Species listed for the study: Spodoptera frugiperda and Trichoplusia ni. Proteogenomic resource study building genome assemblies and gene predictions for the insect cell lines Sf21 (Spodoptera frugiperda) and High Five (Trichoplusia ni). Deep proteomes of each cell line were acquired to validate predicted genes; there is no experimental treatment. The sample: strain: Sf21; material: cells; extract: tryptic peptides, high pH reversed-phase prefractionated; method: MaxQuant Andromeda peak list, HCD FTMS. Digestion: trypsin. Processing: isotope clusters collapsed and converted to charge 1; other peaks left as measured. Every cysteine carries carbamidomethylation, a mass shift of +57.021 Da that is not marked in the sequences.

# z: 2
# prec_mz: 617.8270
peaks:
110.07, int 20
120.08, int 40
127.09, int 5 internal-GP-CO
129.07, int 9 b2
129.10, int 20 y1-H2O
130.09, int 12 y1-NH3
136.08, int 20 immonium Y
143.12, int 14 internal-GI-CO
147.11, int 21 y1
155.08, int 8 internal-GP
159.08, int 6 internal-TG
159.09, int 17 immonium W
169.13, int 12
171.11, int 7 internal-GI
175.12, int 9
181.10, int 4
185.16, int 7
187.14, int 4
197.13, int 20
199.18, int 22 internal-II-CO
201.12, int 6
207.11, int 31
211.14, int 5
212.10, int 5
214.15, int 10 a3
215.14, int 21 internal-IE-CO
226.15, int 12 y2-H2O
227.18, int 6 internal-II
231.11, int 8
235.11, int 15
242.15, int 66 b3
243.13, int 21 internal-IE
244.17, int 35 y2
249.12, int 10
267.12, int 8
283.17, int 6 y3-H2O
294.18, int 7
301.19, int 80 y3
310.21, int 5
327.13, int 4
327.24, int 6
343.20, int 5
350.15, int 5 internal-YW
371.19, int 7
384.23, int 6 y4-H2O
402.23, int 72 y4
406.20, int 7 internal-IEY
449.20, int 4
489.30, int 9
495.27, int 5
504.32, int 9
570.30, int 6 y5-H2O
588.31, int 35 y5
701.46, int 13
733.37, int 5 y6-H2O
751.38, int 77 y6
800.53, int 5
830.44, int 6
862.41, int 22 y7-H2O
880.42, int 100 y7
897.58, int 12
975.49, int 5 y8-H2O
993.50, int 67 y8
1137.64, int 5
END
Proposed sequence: AGIIEYWTGPK, almost certain
Elemental formula: C59H87N13O16; Mass error: +0.1 ppm; Explained intensity: 73%; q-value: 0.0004